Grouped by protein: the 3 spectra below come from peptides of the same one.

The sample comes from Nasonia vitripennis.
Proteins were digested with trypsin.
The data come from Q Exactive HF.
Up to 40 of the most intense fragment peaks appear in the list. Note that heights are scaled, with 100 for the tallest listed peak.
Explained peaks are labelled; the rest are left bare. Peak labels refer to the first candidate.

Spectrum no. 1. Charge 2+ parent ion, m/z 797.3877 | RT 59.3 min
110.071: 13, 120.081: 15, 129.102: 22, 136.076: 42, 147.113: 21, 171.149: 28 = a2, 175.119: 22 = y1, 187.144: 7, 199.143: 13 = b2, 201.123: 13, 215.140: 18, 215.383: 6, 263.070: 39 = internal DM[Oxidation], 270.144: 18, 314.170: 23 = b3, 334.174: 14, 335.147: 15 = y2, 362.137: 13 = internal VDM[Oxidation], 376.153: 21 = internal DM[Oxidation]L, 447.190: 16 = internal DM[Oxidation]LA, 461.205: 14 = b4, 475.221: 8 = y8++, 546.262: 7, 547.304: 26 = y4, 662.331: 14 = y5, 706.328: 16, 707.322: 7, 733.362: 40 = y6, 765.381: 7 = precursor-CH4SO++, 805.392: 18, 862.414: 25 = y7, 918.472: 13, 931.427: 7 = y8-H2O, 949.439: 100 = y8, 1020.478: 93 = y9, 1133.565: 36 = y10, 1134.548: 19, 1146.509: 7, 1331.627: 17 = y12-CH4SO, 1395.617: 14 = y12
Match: VVDM[Oxidation]LASEADLVC[Carbamidomethyl]R
Confidence: secure, 99%
Other candidates: nothing close

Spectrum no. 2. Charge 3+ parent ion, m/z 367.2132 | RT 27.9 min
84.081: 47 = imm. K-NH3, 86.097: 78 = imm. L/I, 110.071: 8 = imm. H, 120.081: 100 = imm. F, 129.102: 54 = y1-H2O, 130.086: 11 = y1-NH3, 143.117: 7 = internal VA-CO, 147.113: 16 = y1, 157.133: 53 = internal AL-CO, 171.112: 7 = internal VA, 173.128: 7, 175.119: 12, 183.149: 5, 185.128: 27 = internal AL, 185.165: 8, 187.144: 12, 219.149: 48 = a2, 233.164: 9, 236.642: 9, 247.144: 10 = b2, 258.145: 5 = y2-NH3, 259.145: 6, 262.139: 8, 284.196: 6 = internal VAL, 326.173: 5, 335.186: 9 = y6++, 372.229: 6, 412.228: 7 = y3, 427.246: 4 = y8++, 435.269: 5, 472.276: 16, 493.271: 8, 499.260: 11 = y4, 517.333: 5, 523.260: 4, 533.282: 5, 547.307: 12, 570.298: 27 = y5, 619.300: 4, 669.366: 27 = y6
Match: FVALVASHQK
Confidence: secure, 99%
Other candidates: nothing close

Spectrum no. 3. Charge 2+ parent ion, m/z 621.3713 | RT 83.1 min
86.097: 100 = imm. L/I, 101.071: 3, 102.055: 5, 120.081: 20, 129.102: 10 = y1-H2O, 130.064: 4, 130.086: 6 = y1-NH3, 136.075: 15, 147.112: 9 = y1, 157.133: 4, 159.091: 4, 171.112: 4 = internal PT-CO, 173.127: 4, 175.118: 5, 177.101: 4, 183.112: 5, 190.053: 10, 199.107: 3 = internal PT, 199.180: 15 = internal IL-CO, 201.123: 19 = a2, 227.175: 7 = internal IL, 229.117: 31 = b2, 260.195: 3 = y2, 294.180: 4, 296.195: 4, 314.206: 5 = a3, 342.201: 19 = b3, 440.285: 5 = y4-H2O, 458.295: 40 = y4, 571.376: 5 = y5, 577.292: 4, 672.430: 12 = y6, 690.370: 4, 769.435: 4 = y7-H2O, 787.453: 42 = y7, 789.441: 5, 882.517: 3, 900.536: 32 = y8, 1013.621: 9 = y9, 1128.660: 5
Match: LDILDTLPTIK
Confidence: secure, 99%
Other candidates: nothing close

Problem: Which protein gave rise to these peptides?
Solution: Adenylosuccinate synthetase (100116750, A0A7M7G2D9).

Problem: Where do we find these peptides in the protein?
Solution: VVDMLASEADLVCR (52-65), FVALVASHQK (196-205), LDILDTLPTIK (363-373).

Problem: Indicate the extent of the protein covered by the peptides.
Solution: Together they cover 35 out of 455 residues (8%).